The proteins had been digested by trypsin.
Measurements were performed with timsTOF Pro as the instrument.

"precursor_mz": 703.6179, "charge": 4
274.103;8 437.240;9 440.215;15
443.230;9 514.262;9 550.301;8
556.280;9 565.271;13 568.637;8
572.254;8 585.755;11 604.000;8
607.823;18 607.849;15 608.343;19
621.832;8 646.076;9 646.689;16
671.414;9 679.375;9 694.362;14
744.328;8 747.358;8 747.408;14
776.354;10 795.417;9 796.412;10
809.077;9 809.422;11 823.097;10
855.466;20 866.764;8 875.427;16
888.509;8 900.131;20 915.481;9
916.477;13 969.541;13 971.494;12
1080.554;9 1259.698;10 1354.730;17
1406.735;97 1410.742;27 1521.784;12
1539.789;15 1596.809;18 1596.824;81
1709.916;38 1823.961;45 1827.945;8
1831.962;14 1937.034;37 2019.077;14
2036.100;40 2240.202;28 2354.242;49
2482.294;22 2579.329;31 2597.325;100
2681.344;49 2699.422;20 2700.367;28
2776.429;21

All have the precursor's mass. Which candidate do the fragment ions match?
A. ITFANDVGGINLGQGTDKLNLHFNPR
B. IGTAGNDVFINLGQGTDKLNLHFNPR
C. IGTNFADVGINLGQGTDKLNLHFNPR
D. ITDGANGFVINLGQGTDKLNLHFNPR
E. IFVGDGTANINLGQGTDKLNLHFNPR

D. b and y ions that find a matching peak: 11 for A, 11 for B, 10 for C, 18 for D and 10 for E.

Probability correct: 99%
Peak annotations: 1354.730: y11, 1539.789: y13, 1596.824: y14, 1709.916: y15, 855.466: y15²⁺, 1823.961: y16, 1937.034: y17, 2036.100: y18, 679.375: y18³⁺, 2240.202: y20, 747.408: y20³⁺, 2354.242: y21, 2482.294: y23, 2597.325: y24, 900.131: y25³⁺, 776.354: b8, 875.427: b9, 809.422: b23³⁺, 1521.784: y13-H2O, 2019.077: y18-NH3, 2579.329: y24-H2O, 2681.344: y25-NH3, 440.215: b5-H2O, 971.494: b10-NH3, 274.103: internal-TDG